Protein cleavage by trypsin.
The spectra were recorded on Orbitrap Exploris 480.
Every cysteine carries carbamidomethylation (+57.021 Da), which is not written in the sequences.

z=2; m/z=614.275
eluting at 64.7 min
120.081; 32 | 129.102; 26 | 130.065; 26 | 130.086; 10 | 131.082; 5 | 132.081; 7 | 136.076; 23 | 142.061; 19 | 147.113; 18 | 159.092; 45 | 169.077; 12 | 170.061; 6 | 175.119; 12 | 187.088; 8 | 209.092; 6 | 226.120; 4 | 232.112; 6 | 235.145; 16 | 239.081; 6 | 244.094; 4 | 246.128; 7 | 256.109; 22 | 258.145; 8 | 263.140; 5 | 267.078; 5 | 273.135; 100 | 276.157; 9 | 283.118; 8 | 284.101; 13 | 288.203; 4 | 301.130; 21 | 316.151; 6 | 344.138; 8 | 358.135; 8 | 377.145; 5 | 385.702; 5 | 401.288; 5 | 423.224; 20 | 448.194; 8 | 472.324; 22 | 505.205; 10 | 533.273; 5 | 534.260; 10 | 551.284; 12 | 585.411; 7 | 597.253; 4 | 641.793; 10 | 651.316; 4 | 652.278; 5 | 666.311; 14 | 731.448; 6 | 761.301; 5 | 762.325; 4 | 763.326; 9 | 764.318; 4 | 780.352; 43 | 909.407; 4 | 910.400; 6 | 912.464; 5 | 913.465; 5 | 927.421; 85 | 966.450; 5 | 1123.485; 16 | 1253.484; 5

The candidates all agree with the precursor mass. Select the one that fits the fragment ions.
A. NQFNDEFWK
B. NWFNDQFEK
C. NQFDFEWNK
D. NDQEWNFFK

Answer: B
Matched b and y ions: 1 for A, 9 for B, 3 for C and 2 for D.

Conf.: very high, 99%
Explained peaks:
120.081,imm. F
129.102,y1-H2O
130.086,y1-NH3
147.113,y1
159.092,imm. W
244.094,internal-DQ
258.145,y2-H2O
273.135,a2
276.157,y2
283.118,b2-H2O
284.101,b2-NH3
301.130,b2
358.135,internal-NDQ
377.145,internal-FND
423.224,y3
448.194,b3
505.205,internal-FNDQ
533.273,y4-H2O
534.260,y4-NH3
551.284,y4
666.311,y5
763.326,y6-NH3
780.352,y6
909.407,y7-H2O
910.400,y7-NH3
927.421,y7
Likely interfering peptide: GTDDRTDFDNDIALIR/3 at m/z 612.96, with y1 175.119, y2 288.203, y3 401.288, y4 472.324, y5 585.411, b7 761.301